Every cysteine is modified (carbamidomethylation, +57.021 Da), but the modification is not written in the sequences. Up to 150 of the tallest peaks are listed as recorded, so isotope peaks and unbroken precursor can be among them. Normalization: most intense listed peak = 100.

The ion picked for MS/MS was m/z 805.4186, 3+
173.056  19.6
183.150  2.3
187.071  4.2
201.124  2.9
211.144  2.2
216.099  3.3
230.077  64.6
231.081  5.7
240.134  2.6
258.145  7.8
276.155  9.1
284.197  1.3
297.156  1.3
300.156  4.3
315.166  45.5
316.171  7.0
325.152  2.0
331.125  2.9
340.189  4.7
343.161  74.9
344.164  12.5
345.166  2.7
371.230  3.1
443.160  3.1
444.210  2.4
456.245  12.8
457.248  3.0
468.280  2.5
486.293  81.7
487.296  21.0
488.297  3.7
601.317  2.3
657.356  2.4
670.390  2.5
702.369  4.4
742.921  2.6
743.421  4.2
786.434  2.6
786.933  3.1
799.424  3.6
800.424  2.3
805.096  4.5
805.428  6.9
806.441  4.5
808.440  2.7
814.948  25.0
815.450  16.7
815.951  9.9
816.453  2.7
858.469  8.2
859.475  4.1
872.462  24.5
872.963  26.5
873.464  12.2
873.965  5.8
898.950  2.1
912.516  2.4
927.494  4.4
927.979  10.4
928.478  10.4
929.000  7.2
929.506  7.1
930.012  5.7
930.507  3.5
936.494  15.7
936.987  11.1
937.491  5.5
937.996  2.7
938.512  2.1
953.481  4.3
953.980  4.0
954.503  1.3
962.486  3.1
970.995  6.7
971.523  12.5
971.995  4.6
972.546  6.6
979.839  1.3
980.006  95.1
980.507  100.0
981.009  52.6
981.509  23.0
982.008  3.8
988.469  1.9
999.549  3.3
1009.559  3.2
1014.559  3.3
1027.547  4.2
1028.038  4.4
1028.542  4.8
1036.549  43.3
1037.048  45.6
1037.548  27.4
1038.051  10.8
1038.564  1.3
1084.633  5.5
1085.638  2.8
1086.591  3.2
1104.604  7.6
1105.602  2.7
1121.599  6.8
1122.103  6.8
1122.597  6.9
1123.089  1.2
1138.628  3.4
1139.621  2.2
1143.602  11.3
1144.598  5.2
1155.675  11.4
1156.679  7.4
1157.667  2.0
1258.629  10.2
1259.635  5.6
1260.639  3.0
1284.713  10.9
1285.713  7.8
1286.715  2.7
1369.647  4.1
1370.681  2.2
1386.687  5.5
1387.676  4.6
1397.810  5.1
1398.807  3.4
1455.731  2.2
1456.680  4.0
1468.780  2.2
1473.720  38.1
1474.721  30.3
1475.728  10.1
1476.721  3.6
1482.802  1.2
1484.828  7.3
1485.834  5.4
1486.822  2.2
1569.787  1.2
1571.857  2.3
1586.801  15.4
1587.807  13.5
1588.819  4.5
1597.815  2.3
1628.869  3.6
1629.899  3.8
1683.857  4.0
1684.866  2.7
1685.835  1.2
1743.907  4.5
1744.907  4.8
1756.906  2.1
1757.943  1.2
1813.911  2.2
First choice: [+43.0058]-EGLISQDGSSLEALLRTDPLEK
P(correct): 99%
Modified residues: carbamylation on the N-terminus
Molecular formula: C102H172N28O39
Theoretical neutral mass: 2413.2336 Da
Precursor error: +0.1 ppm
Protein: Zinc finger protein ubi-d4 (DPF2, Q92785)
Protein's organism: Homo sapiens
Stretches of unproven order: P19-L20, E21-K22
Annotation:
173.056 b1
183.150 internal PL-CO
201.124 internal IS
211.144 internal PL
216.099 internal SQ
230.077 b2
231.081 b2 13C
258.145 y2-H2O
276.155 y2
284.197 internal GLI
315.166 a3
316.171 a3 13C
325.152 b3-H2O
331.125 internal SQD
340.189 internal PLE
343.161 b3
344.164 b3 13C
345.166 b3 13C2
371.230 y3-H2O
444.210 internal ISQD
456.245 b4
457.248 b4 13C
468.280 y4-H2O
486.293 y4
487.296 y4 13C
488.297 y4 13C2
601.317 y5
702.369 y6
742.921 y13 2+
743.421 y13 2+ 13C
786.434 y14 2+
786.933 y14 2+ 13C
799.424 prec-H2O 3+
814.948 y15 2+
815.450 y15 2+ 13C
815.951 y15 2+ 13C2
816.453 y15 2+ 13C3
858.469 y7
859.475 y7 13C
872.462 y16 2+
872.963 y16 2+ 13C
873.464 y16 2+ 13C2
873.965 y16 2+ 13C3
898.950 b17-NH3 2+
927.494 y17-H2O 2+
927.979 y17-NH3 2+
928.478 y17-NH3 2+ 13C
936.494 y17 2+
936.987 y17 2+ 13C
937.491 y17 2+ 13C2
937.996 y17 2+ 13C3
970.995 y18-H2O 2+
980.006 y18 2+
980.507 y18 2+ 13C
981.009 y18 2+ 13C2
981.509 y18 2+ 13C3
1027.547 y19-H2O 2+
1036.549 y19 2+
1037.048 y19 2+ 13C
1037.548 y19 2+ 13C2
1038.051 y19 2+ 13C3
1084.633 y9
1085.638 y9 13C
1121.599 y21 2+
1122.103 y21 2+ 13C
1122.597 y21 2+ 13C2
1123.089 y21 2+ 13C3
1155.675 y10
1156.679 y10 13C
1284.713 y11
1285.713 y11 13C
1286.715 y11 13C2
1397.810 y12
1398.807 y12 13C
1484.828 y13
1485.834 y13 13C
1571.857 y14
1628.869 y15
1743.907 y16
1744.907 y16 13C
1813.911 b17

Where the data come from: This one is from Homo sapiens. The sample: strain: U2OS; treatment: untreated; time: 0 h; extract: His10-SUMO-2 conjugate purification (denaturing). Protein digestion was performed with trypsin. Spectra were acquired by HCD fragmentation.